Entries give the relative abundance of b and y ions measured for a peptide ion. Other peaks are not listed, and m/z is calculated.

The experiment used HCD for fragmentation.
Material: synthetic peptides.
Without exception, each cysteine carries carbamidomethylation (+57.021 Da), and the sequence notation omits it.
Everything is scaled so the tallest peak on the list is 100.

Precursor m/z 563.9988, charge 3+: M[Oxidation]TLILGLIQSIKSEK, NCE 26
147.113:7 y1
249.090:37 b2
362.174:24 b3
363.187:4 y3
410.232:9 y7^2+
466.774:13 y8^2+
475.258:13 b4
491.282:4 y4
523.316:7 y9^2+
551.827:65 y10^2+
588.343:2 b5
604.366:2 y5
608.369:100 y11^2+
645.364:4 b6
664.911:96 y12^2+
691.398:17 y6
721.453:85 y13^2+
758.448:9 b7
771.977:17 y14^2+
819.457:17 y7
932.541:9 y8
1102.647:4 y10
1215.731:2 y11

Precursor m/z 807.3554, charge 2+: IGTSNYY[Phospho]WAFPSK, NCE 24
147.113:3 y1
171.113:5 b2
234.145:4 y2
272.160:6 b3
331.198:100 y3
359.193:3 b4
473.235:4 b5
478.266:21 y4
549.303:9 y5
628.263:4 y9^2+
636.299:3 b6
671.779:5 y10^2+
722.303:13 y11^2+
735.382:14 y6
750.813:9 y12^2+
879.328:4 b7
978.412:29 y7
1065.408:2 b8
1136.445:8 b9
1141.475:19 y8
1255.518:16 y9
1283.513:20 b10
1342.550:12 y10
1443.598:1 y11
1500.620:4 y12

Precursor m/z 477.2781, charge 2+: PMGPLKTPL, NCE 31
132.102:16 y1
229.101:20 b2
229.155:100 y2
286.122:20 b3
330.202:10 y3
334.721:5 y6^2+
458.297:8 y4
496.259:11 b5
624.354:11 b6
668.434:4 y6
725.456:17 y7
856.496:10 y8

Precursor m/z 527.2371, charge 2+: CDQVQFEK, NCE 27
147.113:47 y1
276.065:84 b2
276.155:37 y2
389.708:5 y6^2+
404.123:93 b3
423.224:96 y3
503.192:38 b4
551.282:100 y4
631.250:19 b5
650.351:94 y5
778.409:100 y6
893.436:59 y7
907.361:8 b7

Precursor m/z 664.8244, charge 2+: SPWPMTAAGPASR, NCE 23
185.092:9 b2
371.171:45 b3
479.742:21 y10^2+
487.262:6 y5
558.299:6 y6
572.782:100 y11^2+
621.308:6 y12^2+
629.337:6 y7
730.384:6 y8
771.349:3 b7
861.425:6 y9
958.477:82 y10
1144.557:9 y11

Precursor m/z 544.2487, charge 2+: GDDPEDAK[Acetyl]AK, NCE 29
147.113:5 y1
173.056:15 b2
218.150:7 y2
288.083:13 b3
385.135:2 b4
388.255:6 y3
400.711:100 y7^2+
458.225:20 y8^2+
459.293:8 y4
514.178:1 b5
574.320:17 y5
703.362:18 y6
800.415:41 y7
870.348:1 b8
915.442:6 y8

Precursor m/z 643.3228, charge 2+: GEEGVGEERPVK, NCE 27
147.113:10 y1
187.071:35 b2
316.114:11 b3
343.234:10 y3
373.135:16 b4
407.725:3 y7^2+
457.259:8 y8^2+
472.204:16 b5
485.769:32 y9^2+
499.335:12 y4
529.225:2 b6
550.291:62 y10^2+
570.270:2 b11^2+
614.812:5 y11^2+
628.378:19 y5
658.268:4 b7
757.420:10 y6
787.310:3 b8
814.442:100 y7
913.510:11 y8
943.412:9 b9
970.532:25 y9
1099.574:10 y10
1139.533:10 b11

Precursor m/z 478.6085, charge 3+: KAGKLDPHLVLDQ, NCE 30
147.076:100 y1
200.139:4 b2
257.161:4 b3
262.103:30 y2
307.187:7 b6^2+
375.187:4 y3
385.256:6 b4
424.243:41 b8^2+
480.785:87 b9^2+
498.340:3 b5
530.319:81 b10^2+
586.861:22 b11^2+
589.332:2 y10^2+
613.367:58 b6
644.375:53 b12^2+
847.478:6 b8
960.562:3 b9

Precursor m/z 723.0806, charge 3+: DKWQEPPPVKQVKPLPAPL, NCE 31
132.102:6 y1
229.155:100 y2
244.129:16 b2
300.192:3 y3
392.685:6 b6^2+
397.245:9 y4
430.208:6 b3
441.211:3 b7^2+
558.267:4 b4
607.381:3 y6
687.310:16 b5
692.440:6 y13^2+
735.476:3 y7
740.966:35 y14^2+
784.362:4 b6
805.487:3 y15^2+
834.545:3 y8
869.517:3 y16^2+
885.999:4 b15^2+
962.556:18 y17^2+
970.044:15 b17^2+
1077.536:3 b9
1090.698:4 y10
1286.819:3 y12